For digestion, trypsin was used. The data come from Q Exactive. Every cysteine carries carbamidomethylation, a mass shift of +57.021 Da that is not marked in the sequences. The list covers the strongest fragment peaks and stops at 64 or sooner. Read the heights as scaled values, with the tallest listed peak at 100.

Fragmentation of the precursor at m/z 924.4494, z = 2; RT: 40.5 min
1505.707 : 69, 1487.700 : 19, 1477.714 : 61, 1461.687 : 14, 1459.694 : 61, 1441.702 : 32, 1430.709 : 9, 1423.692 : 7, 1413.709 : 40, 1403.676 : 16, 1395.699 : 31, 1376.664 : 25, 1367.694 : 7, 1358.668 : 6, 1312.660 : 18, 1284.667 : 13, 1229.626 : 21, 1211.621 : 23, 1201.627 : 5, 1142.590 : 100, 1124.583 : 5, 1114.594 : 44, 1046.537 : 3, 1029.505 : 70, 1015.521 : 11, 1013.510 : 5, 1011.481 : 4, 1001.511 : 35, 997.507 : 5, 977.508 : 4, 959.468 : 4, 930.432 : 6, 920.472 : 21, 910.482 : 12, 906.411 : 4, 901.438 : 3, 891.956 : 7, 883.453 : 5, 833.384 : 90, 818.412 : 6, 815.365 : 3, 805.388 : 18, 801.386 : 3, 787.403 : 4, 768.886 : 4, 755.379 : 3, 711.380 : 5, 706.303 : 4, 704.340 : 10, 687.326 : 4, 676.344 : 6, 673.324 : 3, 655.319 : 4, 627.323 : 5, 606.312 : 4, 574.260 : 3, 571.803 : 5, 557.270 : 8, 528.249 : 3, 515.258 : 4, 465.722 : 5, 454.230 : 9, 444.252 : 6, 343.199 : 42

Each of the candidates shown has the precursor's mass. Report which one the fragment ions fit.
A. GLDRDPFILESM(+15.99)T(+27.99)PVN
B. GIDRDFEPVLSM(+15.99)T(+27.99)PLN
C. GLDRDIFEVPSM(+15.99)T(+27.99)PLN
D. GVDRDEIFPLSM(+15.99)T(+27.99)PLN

The peptide is GIDRDFEPVLSM(+15.99)T(+27.99)PLN (B).

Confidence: 0.90
Fragment annotation: 1142.59 [b10] | 833.38 [b7] | 1029.51 [b9] | 1505.71 [b13] | 1477.71 [a13] | 1114.59 [a10] | 343.20 [y3] | 1001.51 [a9] | 1441.70 [b13-CH4SO] | 1376.66 [b12] | 1211.62 [b11-H2O] | 1229.63 [b11] | 1487.70 [b13-H2O] | 1312.66 [b12-CH4SO] | 805.39 [a7] | 1015.52 [y9] | 704.34 [b6] | 454.23 [y4-H2O] | 557.27 [b5] | 676.34 [a6] | 930.43 [b8] | 465.72 [b8 2+] | 997.51 [y9-H2O] | 1124.58 [b10-H2O] | 1201.63 [a11] | 571.80 [b10 2+] | 515.26 [b9 2+] | 606.31 [b11-H2O 2+] | 673.32 [int PVLSM(+15.99)T(+27.99)] | 815.37 [b7-H2O] | 801.39 [y7-H2O] | 901.44 [y8-NH3]